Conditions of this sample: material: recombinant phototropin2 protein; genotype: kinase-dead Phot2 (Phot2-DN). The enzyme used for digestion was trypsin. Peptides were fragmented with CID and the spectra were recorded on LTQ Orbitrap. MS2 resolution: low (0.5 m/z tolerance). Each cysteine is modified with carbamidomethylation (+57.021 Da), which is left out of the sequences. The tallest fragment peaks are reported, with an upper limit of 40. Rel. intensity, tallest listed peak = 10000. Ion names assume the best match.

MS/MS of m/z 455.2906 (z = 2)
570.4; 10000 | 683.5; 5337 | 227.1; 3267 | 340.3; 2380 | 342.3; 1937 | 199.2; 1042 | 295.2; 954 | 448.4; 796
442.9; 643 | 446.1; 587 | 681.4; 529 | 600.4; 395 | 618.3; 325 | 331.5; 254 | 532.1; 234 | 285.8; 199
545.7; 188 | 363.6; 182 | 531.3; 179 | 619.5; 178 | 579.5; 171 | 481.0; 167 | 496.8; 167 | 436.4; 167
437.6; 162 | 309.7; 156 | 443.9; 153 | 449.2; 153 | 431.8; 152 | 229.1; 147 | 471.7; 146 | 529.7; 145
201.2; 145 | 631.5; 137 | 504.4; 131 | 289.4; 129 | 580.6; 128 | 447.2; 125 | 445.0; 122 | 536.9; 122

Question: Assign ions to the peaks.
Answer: a2 (199.2), b2 (227.1), y3 (331.5), b3 (340.3), y7^2 (342.3), y6 (570.4), y7 (683.5)

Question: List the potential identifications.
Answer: LIIPAAPSK
Match confidence: 98%
Runners-up: none found

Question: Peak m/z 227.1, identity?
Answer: Peak at m/z 227.1, assigned b2: the first 2 residues (LI), charge 1+.